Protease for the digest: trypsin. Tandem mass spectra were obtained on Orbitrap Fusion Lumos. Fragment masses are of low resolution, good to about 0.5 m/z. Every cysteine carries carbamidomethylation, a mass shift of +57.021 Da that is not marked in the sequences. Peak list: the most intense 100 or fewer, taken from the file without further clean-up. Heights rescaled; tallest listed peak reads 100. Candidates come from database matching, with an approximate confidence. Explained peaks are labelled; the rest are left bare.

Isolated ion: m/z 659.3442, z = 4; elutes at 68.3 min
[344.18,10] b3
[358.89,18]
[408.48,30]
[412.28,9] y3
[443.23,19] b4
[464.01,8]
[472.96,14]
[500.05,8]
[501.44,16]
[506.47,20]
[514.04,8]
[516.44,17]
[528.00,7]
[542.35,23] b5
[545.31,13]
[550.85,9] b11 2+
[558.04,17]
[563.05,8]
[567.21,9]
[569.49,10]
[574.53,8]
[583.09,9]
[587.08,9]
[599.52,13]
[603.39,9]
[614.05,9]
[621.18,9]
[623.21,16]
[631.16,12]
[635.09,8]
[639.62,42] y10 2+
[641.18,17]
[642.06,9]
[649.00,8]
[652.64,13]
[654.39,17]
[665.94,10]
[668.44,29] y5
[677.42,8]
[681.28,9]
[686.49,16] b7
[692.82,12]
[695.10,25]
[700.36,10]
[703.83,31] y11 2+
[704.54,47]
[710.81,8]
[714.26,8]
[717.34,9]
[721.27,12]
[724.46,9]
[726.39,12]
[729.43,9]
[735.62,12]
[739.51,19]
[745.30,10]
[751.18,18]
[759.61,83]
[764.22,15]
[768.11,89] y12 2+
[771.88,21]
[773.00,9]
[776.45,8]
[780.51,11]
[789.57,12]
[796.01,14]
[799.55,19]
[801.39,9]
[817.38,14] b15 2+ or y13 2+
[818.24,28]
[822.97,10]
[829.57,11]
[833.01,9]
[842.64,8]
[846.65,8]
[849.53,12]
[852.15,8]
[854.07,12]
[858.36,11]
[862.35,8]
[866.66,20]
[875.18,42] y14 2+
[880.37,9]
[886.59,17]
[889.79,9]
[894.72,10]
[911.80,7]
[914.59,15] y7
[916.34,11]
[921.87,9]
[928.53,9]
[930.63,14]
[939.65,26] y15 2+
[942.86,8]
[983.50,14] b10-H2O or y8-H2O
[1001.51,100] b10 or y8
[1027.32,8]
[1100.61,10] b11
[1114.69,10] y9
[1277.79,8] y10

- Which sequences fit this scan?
  VPFVVGSAEDVQEYLSFVQKHQK (0.99)

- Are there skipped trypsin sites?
  1, after K20.

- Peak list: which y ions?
  y3, y5, y7, y9, y10, y11, y12, y14 and y15.

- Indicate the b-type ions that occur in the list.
  b3, b4, b5, b7 and b11.